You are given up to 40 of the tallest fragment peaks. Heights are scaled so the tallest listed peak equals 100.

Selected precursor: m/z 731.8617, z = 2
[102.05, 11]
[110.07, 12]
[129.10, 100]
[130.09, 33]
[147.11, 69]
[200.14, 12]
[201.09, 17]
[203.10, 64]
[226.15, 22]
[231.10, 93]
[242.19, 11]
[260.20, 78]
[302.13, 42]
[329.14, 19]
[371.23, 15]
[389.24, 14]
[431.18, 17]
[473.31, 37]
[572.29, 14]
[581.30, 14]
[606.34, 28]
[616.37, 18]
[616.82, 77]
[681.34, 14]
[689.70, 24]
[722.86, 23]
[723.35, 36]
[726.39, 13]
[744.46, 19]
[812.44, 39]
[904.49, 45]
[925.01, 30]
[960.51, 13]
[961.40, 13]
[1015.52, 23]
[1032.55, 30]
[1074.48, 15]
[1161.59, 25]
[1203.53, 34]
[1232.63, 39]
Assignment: TEAEQC[+57.0215]KNLELK
Match confidence: confident
Theoretical neutral mass: 1461.7133 Da | Mass error: -3.1 ppm | Cleavages seen: 11 of 11 | Protein match: U5 small nuclear ribonucleoprotein 200 kDa helicase (Snrnp200, Q6P4T2)
What each peak is:
ion	m/z
imm. E	102.05
y_1-H2O	129.10
y_1-NH3	130.09
y_1	147.11
internal EA	201.09
a_2	203.10
b_2	231.10
y_2-H2O	242.19
y_2	260.20
b_3	302.13
internal AEQ	329.14
y_3-H2O	371.23
y_3	389.24
b_4	431.18
y_9-H2O 2+	572.29
y_9 2+	581.30
y_5	616.37
y_10 2+	616.82
y_11 2+	681.34
parent-H2O 2+	722.86
parent-NH3 2+	723.35
y_6	744.46
y_7	904.49
b_8	961.40
y_8-NH3	1015.52
y_8	1032.55
b_9	1074.48
y_9	1161.59
b_10	1203.53
y_10	1232.63

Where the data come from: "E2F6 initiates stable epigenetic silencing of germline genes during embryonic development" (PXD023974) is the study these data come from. The sample is from Mus musculus. Recorded for this sample: strain: E14TG2a embryonic stem cells; material: nuclear extract; genotype: 3xHA-E2F6 expressing; treatment: anti-HA immunoprecipitation. The mass spectrometer was Q Exactive Plus.